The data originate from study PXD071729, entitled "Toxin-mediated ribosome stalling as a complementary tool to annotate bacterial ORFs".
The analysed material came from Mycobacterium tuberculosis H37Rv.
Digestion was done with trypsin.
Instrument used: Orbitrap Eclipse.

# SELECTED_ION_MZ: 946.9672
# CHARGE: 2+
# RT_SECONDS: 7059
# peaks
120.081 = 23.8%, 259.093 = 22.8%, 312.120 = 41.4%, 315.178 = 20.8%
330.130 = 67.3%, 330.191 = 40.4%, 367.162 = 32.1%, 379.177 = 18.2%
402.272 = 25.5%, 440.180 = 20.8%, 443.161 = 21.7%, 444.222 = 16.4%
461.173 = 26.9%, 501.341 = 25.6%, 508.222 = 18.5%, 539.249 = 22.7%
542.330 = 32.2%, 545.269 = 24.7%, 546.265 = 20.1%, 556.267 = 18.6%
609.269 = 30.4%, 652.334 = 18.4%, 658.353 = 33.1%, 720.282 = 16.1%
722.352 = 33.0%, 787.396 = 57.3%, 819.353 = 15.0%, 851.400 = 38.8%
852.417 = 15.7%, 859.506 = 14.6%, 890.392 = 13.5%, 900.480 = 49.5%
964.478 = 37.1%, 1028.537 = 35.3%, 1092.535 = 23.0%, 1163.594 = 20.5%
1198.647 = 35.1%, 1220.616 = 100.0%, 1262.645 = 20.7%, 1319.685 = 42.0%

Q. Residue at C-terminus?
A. Lysine (K)

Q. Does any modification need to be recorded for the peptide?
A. Yes, carbamidomethylation on C10.

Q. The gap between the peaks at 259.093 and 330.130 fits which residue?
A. Measured gap 71.037 versus residue mass 71.037: a match to alanine (A).

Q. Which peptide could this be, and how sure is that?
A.
#1 EEAMLVGGSC[Carbamidomethyl]GMAVVAALK	confident, 99%

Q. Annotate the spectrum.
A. 402.27 (y4) | 501.34 (y5 +V) | 859.51 (y9) | 1163.59 (y12 +GSC[Carbamidomethyl]) | 1220.62 (y13 +G) | 1319.69 (y14 +V) | 259.09 (b2 +EE) | 330.13 (b3 +A) | 461.17 (b4 +M) | 312.12 (b3-H2O) | 443.16 (b4-H2O)

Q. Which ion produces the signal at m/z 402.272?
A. The ion y4 gives the peak at m/z 402.272; it corresponds to the last 4 residues (AALK), charge 1+.

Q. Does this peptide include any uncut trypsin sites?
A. None were missed.

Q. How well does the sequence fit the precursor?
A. The calculated value is m/z 946.9676, and the resulting error is -0.4 ppm.